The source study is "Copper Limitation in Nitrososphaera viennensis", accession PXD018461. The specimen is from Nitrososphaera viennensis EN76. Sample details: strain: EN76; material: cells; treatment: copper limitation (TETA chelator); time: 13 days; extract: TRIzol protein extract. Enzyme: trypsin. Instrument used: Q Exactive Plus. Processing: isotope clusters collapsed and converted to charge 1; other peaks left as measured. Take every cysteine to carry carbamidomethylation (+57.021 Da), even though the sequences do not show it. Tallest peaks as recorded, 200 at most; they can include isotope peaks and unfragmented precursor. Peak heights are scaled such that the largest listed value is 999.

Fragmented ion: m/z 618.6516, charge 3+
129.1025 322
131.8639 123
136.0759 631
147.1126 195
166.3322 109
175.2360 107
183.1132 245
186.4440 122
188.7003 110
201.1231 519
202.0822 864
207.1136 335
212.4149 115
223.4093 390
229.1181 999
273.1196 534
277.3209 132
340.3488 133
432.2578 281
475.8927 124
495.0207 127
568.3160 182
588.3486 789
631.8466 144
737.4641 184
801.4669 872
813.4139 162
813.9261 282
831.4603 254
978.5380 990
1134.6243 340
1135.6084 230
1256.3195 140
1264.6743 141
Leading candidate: LDSFEQGVFDKGVASVR
Certainty: 0.90
Alternatives: none close
Calculated monoisotopic mass: 1852.9319 Da
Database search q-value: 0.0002
From protein: Malate dehydrogenase (mdh, A0A060HG74)
Protein positions: 280-296
Organism: Nitrososphaera viennensis
Observed mass: 1852.933 Da
Assigned peaks: 432.2578 (y4), 588.3486 (y6), 831.4603 (y8), 978.5380 (y9), 1134.6243 (y11), 631.8466 (y12^2+), 813.4139 (y15^2+), 229.1181 (b2), 201.1231 (a2)